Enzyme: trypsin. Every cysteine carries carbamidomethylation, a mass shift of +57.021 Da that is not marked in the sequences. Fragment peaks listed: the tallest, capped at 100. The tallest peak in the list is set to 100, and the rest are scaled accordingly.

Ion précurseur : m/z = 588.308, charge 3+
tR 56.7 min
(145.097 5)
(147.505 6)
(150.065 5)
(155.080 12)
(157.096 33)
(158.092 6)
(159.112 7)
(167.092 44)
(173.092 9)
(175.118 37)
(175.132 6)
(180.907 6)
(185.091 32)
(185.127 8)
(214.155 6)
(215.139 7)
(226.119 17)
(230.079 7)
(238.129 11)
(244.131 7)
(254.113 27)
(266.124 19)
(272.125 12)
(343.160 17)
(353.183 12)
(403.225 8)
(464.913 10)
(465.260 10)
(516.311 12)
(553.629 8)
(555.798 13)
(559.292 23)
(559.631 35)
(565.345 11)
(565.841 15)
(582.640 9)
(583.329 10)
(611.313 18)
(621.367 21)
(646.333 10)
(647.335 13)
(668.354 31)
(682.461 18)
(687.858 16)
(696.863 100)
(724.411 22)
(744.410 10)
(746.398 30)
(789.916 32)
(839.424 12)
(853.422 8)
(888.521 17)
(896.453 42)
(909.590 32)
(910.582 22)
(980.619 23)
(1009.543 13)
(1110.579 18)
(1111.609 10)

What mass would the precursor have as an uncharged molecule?
Subtract 1.00728 from the m/z and multiply the result by 3: 1761.902 Da.

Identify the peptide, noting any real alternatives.
SPSVGPQTLGDHAILDR - firm, 99%

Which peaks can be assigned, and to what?
175.118 = y1, 403.225 = y3, 516.311 = y4, 724.411 = y6, 839.424 = y7, 896.453 = y8, 1009.543 = y9, 1110.579 = y10, 555.798 = y10++, 668.354 = y12++, 696.863 = y13++, 746.398 = y14++, 789.916 = y15++, 559.292 = y16+++, 185.091 = b2, 272.125 = b3, 158.092 = y1-NH3, 611.313 = y11-NH3++, 687.858 = y13-H2O++, 254.113 = b3-H2O, 353.183 = b4-H2O, 157.096 = a2, 244.131 = a3, 582.640 = parent-NH3+++, 155.080 = internal GP, 185.127 = internal AI, 215.139 = internal TL, 226.119 = internal PQ, 559.631 = y16+++ isotope